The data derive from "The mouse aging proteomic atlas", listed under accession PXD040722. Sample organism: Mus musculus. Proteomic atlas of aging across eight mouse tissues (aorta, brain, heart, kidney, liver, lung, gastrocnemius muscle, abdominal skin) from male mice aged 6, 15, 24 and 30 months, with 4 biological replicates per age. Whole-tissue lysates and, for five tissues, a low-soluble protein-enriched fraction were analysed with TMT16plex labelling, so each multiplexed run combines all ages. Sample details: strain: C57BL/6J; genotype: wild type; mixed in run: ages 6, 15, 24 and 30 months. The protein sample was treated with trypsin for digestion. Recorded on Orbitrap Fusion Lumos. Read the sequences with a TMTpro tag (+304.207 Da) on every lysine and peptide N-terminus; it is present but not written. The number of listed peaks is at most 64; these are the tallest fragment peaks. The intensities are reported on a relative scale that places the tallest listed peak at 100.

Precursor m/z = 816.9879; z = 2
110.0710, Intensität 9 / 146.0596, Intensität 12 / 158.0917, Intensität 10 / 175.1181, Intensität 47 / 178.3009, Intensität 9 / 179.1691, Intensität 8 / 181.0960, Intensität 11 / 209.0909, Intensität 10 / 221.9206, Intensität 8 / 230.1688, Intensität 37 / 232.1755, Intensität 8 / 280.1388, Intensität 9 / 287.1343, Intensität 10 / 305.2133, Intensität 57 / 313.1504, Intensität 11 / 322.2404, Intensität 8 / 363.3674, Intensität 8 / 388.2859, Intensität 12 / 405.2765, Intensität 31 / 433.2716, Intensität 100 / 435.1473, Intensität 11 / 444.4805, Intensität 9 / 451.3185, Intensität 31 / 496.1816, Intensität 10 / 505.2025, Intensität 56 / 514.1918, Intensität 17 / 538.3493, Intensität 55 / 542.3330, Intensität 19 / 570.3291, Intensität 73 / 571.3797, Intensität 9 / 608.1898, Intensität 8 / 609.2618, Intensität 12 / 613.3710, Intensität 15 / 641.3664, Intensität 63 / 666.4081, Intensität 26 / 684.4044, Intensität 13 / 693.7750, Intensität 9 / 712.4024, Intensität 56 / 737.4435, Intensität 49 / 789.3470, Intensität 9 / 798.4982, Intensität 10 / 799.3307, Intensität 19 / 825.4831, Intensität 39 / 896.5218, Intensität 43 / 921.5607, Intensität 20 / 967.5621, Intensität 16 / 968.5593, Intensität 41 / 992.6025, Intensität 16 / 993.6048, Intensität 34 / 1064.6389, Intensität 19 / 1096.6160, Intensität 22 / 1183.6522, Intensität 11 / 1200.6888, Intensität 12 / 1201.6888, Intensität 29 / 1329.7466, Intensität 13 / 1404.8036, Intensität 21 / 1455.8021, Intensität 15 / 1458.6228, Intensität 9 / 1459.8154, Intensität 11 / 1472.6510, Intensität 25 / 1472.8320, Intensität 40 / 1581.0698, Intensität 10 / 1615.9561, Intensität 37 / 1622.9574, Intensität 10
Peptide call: QHAALAAQSK
Match confidence: 99%
Chemical formula: C59[13C]14H123N17[15N]4O20 | Monoisotopic mass: 1631.9604 Da | Residues the ladder does not order: none
Annotation: 433.2716 b1 | 570.3291 b2 | 641.3664 b3 | 305.2133 whole tag | 712.4024 b4 | 538.3493 y2 | 737.4435 y4 | 896.5218 b6 | 825.4831 b5 | 451.3185 y1 | 405.2765 a1 | 666.4081 y3 | 921.5607 y6 | 542.3330 a2 | 967.5621 b7 | 992.6025 y7 | 613.3710 a3 | 684.4044 a4 | 1200.6888 y9 | 287.1343 internal-AQS | 280.1388 internal-HAA | 110.0710 Imm-H